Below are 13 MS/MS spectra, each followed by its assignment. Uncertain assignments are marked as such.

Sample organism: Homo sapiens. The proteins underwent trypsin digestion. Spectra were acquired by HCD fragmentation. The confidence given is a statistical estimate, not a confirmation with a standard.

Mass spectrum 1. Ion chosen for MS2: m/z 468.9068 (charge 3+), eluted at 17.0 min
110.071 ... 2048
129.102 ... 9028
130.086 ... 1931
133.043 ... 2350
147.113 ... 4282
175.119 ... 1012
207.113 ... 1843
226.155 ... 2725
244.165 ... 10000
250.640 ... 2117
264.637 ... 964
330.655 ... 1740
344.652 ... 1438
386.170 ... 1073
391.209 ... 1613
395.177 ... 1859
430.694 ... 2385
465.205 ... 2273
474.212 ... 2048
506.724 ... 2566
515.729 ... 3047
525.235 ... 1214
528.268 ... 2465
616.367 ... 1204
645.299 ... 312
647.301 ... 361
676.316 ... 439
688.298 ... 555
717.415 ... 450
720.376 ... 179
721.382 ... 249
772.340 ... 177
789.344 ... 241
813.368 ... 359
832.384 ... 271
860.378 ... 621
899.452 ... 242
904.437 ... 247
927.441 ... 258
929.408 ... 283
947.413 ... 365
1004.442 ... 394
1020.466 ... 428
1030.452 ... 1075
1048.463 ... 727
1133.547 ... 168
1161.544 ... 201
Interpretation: SFRHC(+57.02)TASTLPK (prob. 99%)
Modified residues: carbamidomethylation on C5 | Precursor neutral mass: 1403.699 Da
Peak assignments: 110.071 -> immonium H; 129.102 -> y1-H2O; 130.086 -> y1-NH3; 133.043 -> immonium C(cam); 147.113 -> y1; 207.113 -> a2; 226.155 -> y2-H2O; 244.165 -> y2; 264.637 -> b4(2+); 344.652 -> b5(2+); 386.170 -> b6-H2O(2+); 391.209 -> b3; 395.177 -> b6(2+); 430.694 -> b7(2+); 465.205 -> b8-H2O(2+); 474.212 -> b8(2+); 515.729 -> b9-H2O(2+); 528.268 -> b4; 616.367 -> y6; 688.298 -> b5; 717.415 -> y7; 789.344 -> b6; 832.384 -> a7; 860.378 -> b7; 929.408 -> b8-H2O; 947.413 -> b8; 1020.466 -> a9; 1030.452 -> b9-H2O; 1048.463 -> b9; 1133.547 -> a10; 1161.544 -> b10

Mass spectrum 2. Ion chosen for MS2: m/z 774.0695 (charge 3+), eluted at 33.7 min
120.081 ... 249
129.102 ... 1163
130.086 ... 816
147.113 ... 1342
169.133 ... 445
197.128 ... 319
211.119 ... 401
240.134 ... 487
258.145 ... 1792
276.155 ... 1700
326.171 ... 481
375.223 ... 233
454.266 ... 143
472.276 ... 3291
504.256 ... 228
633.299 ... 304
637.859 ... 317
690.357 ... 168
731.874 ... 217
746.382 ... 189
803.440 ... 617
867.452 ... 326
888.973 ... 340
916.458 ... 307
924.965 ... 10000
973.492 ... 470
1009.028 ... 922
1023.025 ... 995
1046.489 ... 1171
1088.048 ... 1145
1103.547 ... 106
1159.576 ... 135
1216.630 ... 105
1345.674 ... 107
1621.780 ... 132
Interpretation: ARFEELNADLFRGTLDPVEK (prob. 99%)
Modified residues: none | Precursor neutral mass: 2319.187 Da
Peak assignments: 120.081 -> immonium F; 129.102 -> y1-H2O; 130.086 -> y1-NH3; 147.113 -> y1; 169.133 -> internal PV-CO; 197.128 -> internal PV; 211.119 -> b2-NH3; 258.145 -> y2-H2O; 276.155 -> y2; 326.171 -> internal LDP; 375.223 -> y3; 454.266 -> y4-H2O; 472.276 -> y4; 504.256 -> b4; 633.299 -> b5; 637.859 -> y11(2+); 731.874 -> b12(2+); 746.382 -> b6; 867.452 -> b15(2+); 916.458 -> b16-NH3(2+); 924.965 -> b16(2+); 973.492 -> b17(2+); 1023.025 -> b18(2+); 1046.489 -> b9; 1159.576 -> b10

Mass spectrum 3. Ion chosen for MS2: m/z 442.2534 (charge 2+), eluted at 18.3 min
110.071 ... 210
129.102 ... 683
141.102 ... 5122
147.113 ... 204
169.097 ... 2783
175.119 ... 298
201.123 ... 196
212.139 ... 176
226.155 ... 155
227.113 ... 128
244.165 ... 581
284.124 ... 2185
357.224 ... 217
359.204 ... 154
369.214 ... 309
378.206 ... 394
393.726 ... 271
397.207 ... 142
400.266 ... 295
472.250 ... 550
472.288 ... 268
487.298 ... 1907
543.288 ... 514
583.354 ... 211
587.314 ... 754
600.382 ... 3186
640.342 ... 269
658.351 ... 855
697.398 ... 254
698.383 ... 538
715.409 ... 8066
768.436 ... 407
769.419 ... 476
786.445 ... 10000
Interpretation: PADPTVRK (prob. 35%) or none of these (prob. 65%)
Precursor neutral mass: 882.492 Da
Peak assignments: 129.102 -> y1-H2O; 141.102 -> a2; 147.113 -> y1; 169.097 -> b2; 201.123 -> internal TV; 284.124 -> b3; 357.224 -> internal TVR; 393.726 -> y7(2+); 583.354 -> y5-NH3; 600.382 -> y5; 697.398 -> y6-H2O; 698.383 -> y6-NH3; 715.409 -> y6; 768.436 -> y7-H2O; 769.419 -> y7-NH3; 786.445 -> y7

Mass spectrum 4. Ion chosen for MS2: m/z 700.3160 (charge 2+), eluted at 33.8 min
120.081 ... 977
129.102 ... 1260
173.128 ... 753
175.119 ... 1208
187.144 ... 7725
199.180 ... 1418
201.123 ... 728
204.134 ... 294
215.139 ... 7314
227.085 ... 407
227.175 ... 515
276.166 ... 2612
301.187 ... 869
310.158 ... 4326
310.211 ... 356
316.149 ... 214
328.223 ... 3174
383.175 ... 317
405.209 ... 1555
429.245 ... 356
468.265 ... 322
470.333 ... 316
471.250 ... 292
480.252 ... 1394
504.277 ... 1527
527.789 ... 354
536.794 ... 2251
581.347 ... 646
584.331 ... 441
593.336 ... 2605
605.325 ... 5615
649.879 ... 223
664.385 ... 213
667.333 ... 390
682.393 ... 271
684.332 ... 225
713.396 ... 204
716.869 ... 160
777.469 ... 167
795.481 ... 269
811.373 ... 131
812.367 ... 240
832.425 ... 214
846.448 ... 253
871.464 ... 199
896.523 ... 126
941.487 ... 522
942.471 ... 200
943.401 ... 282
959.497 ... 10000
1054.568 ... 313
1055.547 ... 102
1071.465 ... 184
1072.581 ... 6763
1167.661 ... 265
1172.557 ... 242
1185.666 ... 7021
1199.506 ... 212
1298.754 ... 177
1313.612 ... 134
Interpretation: no confident match
Precursor neutral mass: 1398.617 Da

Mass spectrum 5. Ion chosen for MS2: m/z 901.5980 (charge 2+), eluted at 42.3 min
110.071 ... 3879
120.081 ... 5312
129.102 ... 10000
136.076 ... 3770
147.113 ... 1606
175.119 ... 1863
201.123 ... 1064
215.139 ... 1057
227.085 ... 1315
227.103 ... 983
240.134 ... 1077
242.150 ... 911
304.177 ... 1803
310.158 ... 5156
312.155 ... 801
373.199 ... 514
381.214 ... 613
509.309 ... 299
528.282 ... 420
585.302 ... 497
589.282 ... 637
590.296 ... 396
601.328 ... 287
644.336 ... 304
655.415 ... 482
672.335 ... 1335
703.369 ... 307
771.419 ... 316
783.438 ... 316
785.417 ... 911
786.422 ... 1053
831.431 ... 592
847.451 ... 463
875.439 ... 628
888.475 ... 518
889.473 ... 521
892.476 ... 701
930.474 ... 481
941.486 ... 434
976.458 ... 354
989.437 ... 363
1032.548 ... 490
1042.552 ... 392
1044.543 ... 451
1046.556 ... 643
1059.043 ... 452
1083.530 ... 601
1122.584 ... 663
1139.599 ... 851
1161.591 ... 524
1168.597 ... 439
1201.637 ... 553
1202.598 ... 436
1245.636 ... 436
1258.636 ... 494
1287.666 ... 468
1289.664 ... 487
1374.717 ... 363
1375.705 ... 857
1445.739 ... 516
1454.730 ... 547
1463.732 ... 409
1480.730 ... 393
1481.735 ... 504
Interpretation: unidentified
Precursor neutral mass: 1801.181 Da

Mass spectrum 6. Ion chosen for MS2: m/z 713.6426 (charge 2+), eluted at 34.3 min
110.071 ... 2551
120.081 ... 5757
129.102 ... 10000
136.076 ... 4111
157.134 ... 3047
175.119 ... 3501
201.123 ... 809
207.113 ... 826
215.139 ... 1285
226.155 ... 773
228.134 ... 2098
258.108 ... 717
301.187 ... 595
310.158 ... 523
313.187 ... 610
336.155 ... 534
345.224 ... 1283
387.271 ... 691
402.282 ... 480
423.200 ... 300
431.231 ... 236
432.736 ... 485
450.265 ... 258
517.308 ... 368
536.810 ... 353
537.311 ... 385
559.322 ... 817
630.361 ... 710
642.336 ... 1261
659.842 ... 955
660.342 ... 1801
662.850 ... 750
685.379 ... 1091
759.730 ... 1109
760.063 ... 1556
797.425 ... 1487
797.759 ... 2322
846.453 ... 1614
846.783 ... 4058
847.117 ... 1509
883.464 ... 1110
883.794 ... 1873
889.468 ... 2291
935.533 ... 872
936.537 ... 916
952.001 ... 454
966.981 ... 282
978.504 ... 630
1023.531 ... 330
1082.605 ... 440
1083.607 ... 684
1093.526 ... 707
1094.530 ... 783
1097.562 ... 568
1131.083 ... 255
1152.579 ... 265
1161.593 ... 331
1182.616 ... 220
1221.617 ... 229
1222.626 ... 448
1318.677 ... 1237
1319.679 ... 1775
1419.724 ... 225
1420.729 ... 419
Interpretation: no confident match
Precursor neutral mass: 1425.271 Da

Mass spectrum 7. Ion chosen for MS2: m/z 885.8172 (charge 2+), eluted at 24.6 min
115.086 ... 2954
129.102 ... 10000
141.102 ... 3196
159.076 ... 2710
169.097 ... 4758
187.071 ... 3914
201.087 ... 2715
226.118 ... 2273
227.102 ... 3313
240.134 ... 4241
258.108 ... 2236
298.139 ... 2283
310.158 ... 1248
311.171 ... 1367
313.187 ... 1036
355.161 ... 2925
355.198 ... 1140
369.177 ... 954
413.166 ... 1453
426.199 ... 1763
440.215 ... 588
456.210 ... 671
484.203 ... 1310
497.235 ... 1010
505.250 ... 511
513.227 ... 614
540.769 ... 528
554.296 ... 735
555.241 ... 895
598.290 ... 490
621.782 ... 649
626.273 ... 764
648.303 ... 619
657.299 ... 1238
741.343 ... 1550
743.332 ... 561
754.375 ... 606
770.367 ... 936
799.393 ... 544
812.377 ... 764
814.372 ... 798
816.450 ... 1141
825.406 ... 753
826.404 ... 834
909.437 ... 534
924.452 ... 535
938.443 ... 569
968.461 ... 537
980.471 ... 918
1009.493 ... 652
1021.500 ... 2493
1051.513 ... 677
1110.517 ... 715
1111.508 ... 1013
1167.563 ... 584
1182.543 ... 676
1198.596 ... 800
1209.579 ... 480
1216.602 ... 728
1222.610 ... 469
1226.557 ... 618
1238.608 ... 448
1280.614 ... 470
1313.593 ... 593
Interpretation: no peptide assigned
Precursor neutral mass: 1769.620 Da

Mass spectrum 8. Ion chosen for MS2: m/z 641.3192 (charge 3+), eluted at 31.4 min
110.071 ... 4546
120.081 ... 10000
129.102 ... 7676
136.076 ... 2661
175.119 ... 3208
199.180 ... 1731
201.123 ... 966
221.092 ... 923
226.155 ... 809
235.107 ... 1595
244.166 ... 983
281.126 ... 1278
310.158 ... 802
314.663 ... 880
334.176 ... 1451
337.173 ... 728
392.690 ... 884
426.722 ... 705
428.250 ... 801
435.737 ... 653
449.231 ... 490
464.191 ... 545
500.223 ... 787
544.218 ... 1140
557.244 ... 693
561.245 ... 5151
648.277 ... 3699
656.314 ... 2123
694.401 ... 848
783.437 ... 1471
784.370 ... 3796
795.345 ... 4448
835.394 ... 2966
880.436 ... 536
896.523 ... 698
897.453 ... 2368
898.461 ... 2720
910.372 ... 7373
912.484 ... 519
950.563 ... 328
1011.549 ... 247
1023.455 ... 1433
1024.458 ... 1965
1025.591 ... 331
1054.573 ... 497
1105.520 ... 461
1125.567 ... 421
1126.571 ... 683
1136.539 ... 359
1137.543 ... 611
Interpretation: no reliable match
Precursor neutral mass: 1920.936 Da

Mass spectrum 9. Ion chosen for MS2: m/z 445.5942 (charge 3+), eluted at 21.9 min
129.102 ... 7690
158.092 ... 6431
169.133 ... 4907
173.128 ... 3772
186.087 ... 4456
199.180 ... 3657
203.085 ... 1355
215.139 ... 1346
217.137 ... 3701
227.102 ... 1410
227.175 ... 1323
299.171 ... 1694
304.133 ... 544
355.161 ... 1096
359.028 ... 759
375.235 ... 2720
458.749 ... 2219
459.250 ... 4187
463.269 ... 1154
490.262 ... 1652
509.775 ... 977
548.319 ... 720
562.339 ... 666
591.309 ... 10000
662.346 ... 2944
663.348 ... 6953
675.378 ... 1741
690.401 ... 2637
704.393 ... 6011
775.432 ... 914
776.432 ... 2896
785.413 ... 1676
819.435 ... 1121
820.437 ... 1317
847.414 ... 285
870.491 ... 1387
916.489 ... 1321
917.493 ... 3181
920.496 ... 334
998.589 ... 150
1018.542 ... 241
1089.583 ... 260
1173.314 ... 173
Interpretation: no reliable match
Precursor neutral mass: 1333.761 Da

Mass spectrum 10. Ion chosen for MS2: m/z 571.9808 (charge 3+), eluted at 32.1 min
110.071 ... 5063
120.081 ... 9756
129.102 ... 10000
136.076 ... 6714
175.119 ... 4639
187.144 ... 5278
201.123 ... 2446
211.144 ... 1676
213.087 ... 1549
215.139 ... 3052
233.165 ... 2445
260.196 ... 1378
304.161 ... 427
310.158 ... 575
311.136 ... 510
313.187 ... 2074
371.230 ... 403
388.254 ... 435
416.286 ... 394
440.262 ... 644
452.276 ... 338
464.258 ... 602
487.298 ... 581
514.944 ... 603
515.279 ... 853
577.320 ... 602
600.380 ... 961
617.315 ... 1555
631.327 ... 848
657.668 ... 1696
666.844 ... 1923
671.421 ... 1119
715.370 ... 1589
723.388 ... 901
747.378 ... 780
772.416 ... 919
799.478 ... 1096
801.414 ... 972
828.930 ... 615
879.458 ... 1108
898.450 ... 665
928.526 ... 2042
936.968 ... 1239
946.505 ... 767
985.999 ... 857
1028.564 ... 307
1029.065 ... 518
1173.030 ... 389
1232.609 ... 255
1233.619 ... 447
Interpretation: no reliable match
Precursor neutral mass: 1712.921 Da

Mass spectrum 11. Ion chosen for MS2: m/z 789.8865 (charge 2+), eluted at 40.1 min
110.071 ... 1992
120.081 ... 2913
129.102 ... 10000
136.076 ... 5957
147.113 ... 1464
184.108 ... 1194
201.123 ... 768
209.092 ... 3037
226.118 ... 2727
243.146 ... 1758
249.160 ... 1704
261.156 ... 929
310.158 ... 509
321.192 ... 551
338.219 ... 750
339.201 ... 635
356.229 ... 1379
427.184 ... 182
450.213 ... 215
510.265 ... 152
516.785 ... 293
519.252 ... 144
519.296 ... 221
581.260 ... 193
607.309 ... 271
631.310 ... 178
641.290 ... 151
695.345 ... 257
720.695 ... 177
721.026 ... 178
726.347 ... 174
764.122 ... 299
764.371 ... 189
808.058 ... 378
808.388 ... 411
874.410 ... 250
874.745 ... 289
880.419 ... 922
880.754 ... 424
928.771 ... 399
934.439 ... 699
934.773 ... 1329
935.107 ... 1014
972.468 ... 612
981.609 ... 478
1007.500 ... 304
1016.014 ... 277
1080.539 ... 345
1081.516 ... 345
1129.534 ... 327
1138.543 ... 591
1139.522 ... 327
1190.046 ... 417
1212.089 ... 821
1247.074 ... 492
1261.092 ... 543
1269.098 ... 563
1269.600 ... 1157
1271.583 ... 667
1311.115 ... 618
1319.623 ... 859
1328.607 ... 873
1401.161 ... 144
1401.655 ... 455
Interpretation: unidentified
Precursor neutral mass: 1577.758 Da

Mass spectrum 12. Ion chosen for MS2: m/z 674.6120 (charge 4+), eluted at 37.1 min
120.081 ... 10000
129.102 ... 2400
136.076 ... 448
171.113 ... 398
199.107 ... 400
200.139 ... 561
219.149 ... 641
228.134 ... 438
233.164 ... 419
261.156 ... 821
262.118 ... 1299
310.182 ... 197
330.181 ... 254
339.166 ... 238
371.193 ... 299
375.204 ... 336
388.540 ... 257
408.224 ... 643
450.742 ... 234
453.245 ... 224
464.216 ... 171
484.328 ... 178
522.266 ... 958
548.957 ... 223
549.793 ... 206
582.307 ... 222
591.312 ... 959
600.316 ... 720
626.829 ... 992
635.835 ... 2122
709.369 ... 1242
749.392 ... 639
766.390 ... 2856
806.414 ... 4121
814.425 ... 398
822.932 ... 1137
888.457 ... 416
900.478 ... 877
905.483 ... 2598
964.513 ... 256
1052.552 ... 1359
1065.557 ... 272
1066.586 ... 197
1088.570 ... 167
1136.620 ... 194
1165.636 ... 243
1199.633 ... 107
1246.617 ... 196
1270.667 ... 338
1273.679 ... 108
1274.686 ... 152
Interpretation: unknown
Precursor neutral mass: 2694.419 Da

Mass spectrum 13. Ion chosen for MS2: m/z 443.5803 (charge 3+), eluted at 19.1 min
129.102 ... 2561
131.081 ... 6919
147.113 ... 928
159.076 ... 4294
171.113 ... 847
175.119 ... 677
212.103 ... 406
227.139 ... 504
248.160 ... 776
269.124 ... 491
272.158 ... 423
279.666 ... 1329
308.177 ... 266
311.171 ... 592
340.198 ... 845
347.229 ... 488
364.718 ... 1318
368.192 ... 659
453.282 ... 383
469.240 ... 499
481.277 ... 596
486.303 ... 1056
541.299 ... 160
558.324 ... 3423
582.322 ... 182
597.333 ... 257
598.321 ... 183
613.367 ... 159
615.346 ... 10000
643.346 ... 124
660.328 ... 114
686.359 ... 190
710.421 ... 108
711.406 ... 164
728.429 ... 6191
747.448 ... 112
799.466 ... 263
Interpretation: no peptide assigned
Precursor neutral mass: 1327.719 Da